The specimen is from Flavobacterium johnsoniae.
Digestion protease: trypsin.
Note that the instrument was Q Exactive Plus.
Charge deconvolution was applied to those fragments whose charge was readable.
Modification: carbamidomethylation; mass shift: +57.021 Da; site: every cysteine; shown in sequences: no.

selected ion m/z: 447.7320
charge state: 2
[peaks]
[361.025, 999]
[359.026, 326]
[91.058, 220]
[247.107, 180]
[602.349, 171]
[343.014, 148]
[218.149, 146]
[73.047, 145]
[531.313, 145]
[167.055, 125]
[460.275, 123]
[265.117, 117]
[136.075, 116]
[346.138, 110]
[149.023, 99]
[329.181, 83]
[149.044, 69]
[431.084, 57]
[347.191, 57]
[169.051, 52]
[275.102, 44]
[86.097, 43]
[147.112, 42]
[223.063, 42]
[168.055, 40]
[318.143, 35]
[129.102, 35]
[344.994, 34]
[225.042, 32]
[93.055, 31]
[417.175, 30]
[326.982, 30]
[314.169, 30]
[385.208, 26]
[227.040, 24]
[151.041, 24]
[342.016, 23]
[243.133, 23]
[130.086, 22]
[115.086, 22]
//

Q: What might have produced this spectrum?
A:
* EYAALEAK (99%)

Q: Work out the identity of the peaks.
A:
imm(L/I) 86.097
y1-H2O 129.102
y1-NH3 130.086
imm(Y) 136.075
y1 147.112
y2 218.149
a2 265.117
b2-H2O 275.102
internal ALE 314.169
y3-H2O 329.181
b3-H2O 346.138
y3 347.191
internal AALE 385.208
b4-H2O 417.175
y4 460.275
y5 531.313
y6 602.349

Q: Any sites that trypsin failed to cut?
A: Missed sites: 0.